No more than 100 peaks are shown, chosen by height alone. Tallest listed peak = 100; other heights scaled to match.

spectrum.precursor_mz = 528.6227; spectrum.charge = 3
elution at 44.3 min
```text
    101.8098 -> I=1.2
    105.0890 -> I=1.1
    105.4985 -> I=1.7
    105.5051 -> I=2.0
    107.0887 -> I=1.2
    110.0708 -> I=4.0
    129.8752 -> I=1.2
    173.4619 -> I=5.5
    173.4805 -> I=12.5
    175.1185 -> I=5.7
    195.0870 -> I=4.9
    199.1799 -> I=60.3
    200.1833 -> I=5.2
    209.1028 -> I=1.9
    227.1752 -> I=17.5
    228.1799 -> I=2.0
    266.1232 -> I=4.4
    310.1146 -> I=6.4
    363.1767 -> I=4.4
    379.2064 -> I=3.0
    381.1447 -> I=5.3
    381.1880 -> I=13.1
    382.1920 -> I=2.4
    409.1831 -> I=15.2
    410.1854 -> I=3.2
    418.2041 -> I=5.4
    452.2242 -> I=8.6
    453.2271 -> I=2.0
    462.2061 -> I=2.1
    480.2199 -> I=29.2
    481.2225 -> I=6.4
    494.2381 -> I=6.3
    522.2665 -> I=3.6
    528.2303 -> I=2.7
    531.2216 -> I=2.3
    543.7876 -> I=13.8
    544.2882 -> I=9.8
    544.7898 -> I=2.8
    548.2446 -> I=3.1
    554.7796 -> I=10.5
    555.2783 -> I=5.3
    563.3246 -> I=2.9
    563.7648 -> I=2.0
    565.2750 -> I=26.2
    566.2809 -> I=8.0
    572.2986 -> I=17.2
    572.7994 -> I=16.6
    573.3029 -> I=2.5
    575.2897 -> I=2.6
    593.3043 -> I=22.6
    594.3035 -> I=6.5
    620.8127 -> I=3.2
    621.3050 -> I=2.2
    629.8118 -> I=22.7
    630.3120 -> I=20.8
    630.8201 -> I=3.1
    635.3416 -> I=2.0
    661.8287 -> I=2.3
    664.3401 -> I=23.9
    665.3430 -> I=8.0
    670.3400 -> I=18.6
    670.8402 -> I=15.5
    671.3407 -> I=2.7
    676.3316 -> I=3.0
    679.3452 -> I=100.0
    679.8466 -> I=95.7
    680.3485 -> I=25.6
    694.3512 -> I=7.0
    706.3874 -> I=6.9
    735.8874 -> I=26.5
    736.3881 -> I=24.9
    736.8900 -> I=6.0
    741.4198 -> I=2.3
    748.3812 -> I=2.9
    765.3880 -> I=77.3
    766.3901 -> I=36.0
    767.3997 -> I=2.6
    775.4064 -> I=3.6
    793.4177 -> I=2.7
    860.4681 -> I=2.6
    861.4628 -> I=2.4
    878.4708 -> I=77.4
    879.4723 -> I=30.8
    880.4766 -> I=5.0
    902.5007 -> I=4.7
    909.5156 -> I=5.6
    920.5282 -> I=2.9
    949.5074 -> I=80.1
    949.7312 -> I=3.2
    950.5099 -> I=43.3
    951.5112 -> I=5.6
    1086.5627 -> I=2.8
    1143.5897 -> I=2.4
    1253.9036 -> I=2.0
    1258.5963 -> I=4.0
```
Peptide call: LIVDGHAITVFNER
Match probability: 0.99
Other contenders: -
Mods: none
Formula: C71H114N20O21
Precursor mass error: -0.3 ppm
Cleavages seen: 12 of 13
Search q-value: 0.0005
Species: Schizosaccharomyces japonicus
Neutral mass: 1582.846 Da
Order taken from the database: N12-E13
Labelled peaks:
110.0708: H immonium
175.1185: y1
195.0870: internal GH
199.1799: a2
200.1833: a2 isotope
209.1028: internal HA
227.1752: b2
228.1799: b2 isotope
266.1232: internal GHA
310.1146: internal DGH
379.2064: internal GHAI
409.1831: internal VDGH
410.1854: internal VDGH isotope
418.2041: y3
543.7876: y9++
544.2882: y9++ isotope
544.7898: y9++ 2nd isotope
548.2446: y4-NH3
565.2750: y4
566.2809: y4 isotope
572.2986: y10++
572.7994: y10++ isotope
573.3029: y10++ 2nd isotope
620.8127: y11-H2O++
629.8118: y11++
630.3120: y11++ isotope
664.3401: y5
665.3430: y5 isotope
670.3400: y12-H2O++
670.8402: y12-H2O++ isotope
671.3407: y12-H2O++ 2nd isotope
679.3452: y12++
679.8466: y12++ isotope
680.3485: y12++ 2nd isotope
706.3874: b7
735.8874: y13++
736.3881: y13++ isotope
736.8900: y13++ 2nd isotope
765.3880: y6
766.3901: y6 isotope
767.3997: y6 2nd isotope
860.4681: y7-H2O
878.4708: y7
879.4723: y7 isotope
880.4766: y7 2nd isotope
902.5007: b9-H2O
949.5074: y8
950.5099: y8 isotope
951.5112: y8 2nd isotope
1086.5627: y9
1143.5897: y10

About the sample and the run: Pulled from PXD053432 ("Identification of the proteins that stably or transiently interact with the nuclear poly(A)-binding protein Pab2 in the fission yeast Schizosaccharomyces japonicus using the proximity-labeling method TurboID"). The analysed material came from Schizosaccharomyces japonicus. Experimental condition: material: vegetative cells; genotype: parental strain (untagged); treatment: no bait (parental control); extract: streptavidin enrichment of biotinylated proteins. Enzyme: trypsin. Instrument: Orbitrap Fusion, HCD.